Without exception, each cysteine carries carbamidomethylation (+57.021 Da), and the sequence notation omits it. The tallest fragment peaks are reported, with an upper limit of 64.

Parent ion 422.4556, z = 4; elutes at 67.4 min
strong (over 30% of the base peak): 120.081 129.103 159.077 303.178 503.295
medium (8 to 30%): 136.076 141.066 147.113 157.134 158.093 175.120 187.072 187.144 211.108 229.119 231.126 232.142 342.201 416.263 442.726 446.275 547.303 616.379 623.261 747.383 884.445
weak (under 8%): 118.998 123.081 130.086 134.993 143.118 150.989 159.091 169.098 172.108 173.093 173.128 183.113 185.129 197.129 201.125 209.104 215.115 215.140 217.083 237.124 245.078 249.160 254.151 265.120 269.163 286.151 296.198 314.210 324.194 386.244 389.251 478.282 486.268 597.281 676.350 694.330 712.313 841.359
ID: DAIDEMKHAEMLAGR
Confidence: 99%
PTMs: none
Formula: C69H115N21O24S2
Theoretical neutral mass: 1685.7865 Da
Share of listed intensity explained: 34%
Bonds covered: 10 of 14
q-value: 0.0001
Observed mass: 1685.793 Da
Order not fixed by the main ion series: D1-A2, D4-K7
Identified fragments: 175.120: y1 | 232.142: y2 | 303.178: y3 | 416.263: y4 | 547.303: y5 | 676.350: y6 | 747.383: y7 | 884.445: y8 | 442.726: y8(2+) | 694.330: y12(2+) | 187.072: b2 | 158.093: y1-NH3 | 215.115: y2-NH3 | 286.151: y3-NH3 | 159.077: a2

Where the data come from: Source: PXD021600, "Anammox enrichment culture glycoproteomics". Species listed for the study: Candidatus Kuenenia stuttgartensis and Candidatus Brocadia sapporoensis. Conditions of this sample: material: enrichment culture biomass. The sample was digested using trypsin. Instrument and fragmentation method: Q Exactive, HCD.